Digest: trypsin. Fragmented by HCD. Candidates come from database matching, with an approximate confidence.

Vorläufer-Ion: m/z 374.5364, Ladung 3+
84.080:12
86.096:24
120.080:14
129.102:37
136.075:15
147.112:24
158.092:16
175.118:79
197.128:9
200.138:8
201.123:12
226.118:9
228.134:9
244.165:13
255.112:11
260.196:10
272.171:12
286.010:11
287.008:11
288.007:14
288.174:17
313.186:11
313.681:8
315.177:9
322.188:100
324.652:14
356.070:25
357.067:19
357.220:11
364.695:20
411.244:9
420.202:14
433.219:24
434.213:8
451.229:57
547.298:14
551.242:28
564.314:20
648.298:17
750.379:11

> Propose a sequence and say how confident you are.
DKKGELEFR (firm)

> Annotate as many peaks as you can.
84.080 [imm K-NH3] | 86.096 [imm L/I] | 120.080 [imm F] | 158.092 [y(1)-NH3] | 175.118 [y(1)] | 226.118 [y(3)++] | 322.188 [y(2)] | 433.219 [y(3)-H2O] | 451.229 [y(3)] | 564.314 [y(4)] | 750.379 [y(6)]

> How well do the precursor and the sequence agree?
The calculated m/z is 374.5365, so the error is -0.3 ppm.

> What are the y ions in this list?
y1, y2, y3, y4 and y6.

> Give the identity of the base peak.
For m/z 322.188, the assignment is y(2): the last 2 residues (FR), charge 1+.